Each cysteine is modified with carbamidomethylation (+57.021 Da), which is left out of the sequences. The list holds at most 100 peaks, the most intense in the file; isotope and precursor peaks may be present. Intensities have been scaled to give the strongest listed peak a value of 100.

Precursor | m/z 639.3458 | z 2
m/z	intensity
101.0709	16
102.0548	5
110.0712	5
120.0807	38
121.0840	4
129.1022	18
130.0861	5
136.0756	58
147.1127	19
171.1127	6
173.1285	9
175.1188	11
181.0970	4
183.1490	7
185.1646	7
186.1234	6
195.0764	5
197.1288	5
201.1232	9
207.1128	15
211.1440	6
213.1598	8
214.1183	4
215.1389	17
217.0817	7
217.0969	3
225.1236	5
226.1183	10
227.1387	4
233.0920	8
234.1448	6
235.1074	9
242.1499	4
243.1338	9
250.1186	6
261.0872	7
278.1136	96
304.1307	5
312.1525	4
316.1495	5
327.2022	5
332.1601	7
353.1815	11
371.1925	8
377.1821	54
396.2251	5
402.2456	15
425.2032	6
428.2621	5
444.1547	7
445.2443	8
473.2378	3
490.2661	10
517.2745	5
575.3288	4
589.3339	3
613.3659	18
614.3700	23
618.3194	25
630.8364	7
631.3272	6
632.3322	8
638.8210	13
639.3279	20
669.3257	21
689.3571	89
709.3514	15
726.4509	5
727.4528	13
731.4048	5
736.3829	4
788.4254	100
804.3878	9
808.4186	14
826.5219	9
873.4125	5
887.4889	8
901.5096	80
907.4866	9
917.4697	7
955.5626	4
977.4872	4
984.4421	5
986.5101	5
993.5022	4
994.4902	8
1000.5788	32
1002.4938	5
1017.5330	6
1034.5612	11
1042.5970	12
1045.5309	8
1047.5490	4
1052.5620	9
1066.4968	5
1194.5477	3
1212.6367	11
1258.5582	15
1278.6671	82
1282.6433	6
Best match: YNVLVATDVAGR, probability 99%
Monoisotopic mass: 1276.6776 Da | Error: -0.4 ppm | Explained intensity: 47% | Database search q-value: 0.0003 | Measured neutral mass: 1276.677 Da | Order taken from the database: Y1-N2, V9-G11
Matched peaks: 136.0756: Y immonium, 171.1127: internal VA, 175.1188: y1+, 185.1646: internal VL-CO, 186.1234: internal NV-CO, 213.1598: internal VL, 214.1183: internal NV, 217.0817: internal TD, 250.1186: a2+, 261.0872: b2-NH3+, 278.1136: b2+, 316.1495: internal TDV, 327.2022: internal NVL, 377.1821: b3+, 402.2456: y4+, 473.2378: b4-NH3+, 490.2661: b4+, 517.2745: y5+, 589.3339: b5+, 618.3194: y6+, 630.8364: parent-NH3++, 689.3571: y7+, 788.4254: y8+, 901.5096: y9+, 1000.5788: y10+

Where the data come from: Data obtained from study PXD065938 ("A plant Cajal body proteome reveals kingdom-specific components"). The sample was sourced from Nicotiana benthamiana. The sample: material: leaf nuclear fractions and isolated Cajal bodies; extract: fluorescence-activated sorted nuclei and particles, crosslink reversed; method: label-free, Orbitrap Exploris 480, top20 HCD; pooled peak list. Enzyme used for proteolysis: trypsin. Fragment m/z values are singly charged equivalents where a charge could be assigned, and as recorded otherwise.